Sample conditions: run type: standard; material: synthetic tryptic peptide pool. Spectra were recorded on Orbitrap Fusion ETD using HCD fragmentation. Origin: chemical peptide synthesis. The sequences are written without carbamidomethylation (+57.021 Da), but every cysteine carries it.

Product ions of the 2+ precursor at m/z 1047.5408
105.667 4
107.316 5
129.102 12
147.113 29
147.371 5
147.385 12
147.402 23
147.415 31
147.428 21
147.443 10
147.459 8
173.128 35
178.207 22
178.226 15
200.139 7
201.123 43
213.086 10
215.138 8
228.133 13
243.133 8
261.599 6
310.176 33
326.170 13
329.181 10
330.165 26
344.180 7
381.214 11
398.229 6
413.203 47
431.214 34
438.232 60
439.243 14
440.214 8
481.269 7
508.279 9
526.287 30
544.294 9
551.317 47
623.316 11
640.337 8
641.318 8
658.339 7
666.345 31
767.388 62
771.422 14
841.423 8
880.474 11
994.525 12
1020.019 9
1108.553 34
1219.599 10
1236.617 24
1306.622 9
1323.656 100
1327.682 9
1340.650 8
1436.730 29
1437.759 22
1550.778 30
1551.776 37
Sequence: SLETLNLSQNNITDLGAYK
Conf.: 0.99
Mods: none
Formula: C90H148N24O33
Calculated monoisotopic mass: 2093.0641 Da
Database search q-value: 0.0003
Order taken from the database: S1-L2
Fragment annotation: 147.11 = y1 | 310.18 = y2 | 381.21 = y3 | 438.23 = y4 | 551.32 = y5 | 666.35 = y6 | 767.39 = y7 | 880.47 = y8 | 994.53 = y9 | 1108.55 = y10 | 1236.62 = y11 | 1323.66 = y12 | 1436.73 = y13 | 1550.78 = y14 | 201.12 = b2 | 330.17 = b3 | 431.21 = b4 | 544.29 = b5 | 658.34 = b6 | 771.42 = b7 | 1327.68 = b12 | 129.10 = y1-H2O | 1219.60 = y11-NH3 | 1306.62 = y12-NH3 | 413.20 = b4-H2O | 526.29 = b5-H2O | 641.32 = b6-NH3 | 841.42 = b8-NH3 | 173.13 = a2 | 200.14 = int(LN-CO) | 215.14 = int(TL) | 228.13 = int(LN) | 243.13 = int(LE) | 326.17 = int(LET-H2O) | 329.18 = int(TLN) | 344.18 = int(LET) | 439.24 = y4+i | 1551.78 = y14+i